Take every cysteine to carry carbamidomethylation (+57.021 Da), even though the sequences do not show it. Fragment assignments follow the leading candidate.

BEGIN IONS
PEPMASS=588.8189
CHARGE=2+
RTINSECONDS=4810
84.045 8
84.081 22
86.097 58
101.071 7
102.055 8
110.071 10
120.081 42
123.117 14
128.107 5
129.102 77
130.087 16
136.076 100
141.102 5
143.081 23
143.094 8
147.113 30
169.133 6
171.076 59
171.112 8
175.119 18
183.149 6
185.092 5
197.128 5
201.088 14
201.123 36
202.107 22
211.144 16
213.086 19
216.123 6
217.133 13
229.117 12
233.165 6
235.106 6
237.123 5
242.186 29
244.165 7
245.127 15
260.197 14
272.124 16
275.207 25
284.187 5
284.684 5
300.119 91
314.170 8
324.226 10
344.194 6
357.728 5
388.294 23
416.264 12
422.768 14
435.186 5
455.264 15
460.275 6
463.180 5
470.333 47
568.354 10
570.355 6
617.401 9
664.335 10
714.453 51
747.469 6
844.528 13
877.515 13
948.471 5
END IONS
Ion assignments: y1 +K (147.113) | y2 +I (260.197) | y4 +PL (470.333) | y5 +F (617.401) | y6 +P (714.453) | y6++ (357.728) | y7 +Y (877.515) | b2 +(+26.02)-SG (171.076) | b3 +E (300.119) | b4 +Y (463.180) | y1-H2O (129.102) | y1-NH3 (130.087) | y2-H2O (242.186) | a2 (143.081) | a3 (272.124) | a4 (435.186) | internal PL-CO (183.149) | internal PL (211.144) | internal PF-CO (217.133) | internal PF (245.127) | internal PLI (324.226) | internal PFPL (455.264) | Imm-E-H2O (84.045) | Imm-K-NH3 (84.081) | Imm-L/I (86.097) | Imm-E (102.055) | Imm-F (120.081) | Imm-Y (136.076)
Sequence: (+26.02)-SGEYPFPLIK
Certainty: probable
Modifications: an acetaldehyde adduct on the N-terminus
Calculated monoisotopic mass: 1175.6227 Da
Matched intensity: 68%
Bonds covered: 7 of 9
Protein match: Medium-chain specific acyl-CoA dehydrogenase, mitochondrial (Acadm, P45952)
Protein positions: 70-79
Taxon: Mus musculus

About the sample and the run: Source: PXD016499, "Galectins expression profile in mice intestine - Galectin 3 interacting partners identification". Source organism: Mus musculus. Experimental condition: strain: C57BL/6; material: jejunum enterocytes. The proteins had been digested by trypsin. The data were collected using HCD fragmentation.